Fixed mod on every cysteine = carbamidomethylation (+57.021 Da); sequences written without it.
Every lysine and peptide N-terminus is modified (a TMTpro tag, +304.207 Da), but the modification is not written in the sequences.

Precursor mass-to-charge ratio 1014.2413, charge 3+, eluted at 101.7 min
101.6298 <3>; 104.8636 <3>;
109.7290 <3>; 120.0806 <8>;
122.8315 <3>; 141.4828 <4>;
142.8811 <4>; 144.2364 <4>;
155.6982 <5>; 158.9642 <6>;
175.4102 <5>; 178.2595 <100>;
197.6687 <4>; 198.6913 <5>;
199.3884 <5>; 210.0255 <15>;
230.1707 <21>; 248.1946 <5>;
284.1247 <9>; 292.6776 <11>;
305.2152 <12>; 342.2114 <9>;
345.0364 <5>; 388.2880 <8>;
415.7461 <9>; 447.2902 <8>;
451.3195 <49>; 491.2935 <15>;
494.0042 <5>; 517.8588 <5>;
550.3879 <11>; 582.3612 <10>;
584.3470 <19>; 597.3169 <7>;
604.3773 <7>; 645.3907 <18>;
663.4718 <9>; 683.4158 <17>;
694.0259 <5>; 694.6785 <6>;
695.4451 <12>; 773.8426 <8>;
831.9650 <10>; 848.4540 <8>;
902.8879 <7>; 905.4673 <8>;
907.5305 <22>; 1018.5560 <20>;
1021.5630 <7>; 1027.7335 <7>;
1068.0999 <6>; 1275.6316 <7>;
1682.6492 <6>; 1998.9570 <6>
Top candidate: WIEDGIPKDPFLNPDLMK (99%)
Precursor mass error: +3.1 ppm; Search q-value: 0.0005; Protein: Guanine nucleotide-binding protein G(I)/G(S)/G(O) subunit gamma-13 (Gng13, Q9JMF3); Residues: 37-54; Species: Mus musculus
Explained peaks: y1+ (451.3195) | y2+ (582.3612) | y3+ (695.4451) | y5+ (907.5305) | y6+ (1021.5630) | b1+ (491.2935) | b2+ (604.3773) | b4+ (848.4540) | b5+ (905.4673) | b6+ (1018.5560) | b9++ (831.9650) | int. PKD (645.3907) | imm. F (120.0806) | tag ion (305.2152)

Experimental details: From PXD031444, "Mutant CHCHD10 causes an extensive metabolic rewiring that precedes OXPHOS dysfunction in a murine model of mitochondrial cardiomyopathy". The biological source of the sample is Mus musculus. Conditions of this sample: material: heart. Digestion of the proteins employed trypsin. How were the spectra acquired? On Orbitrap Fusion Lumos, using HCD.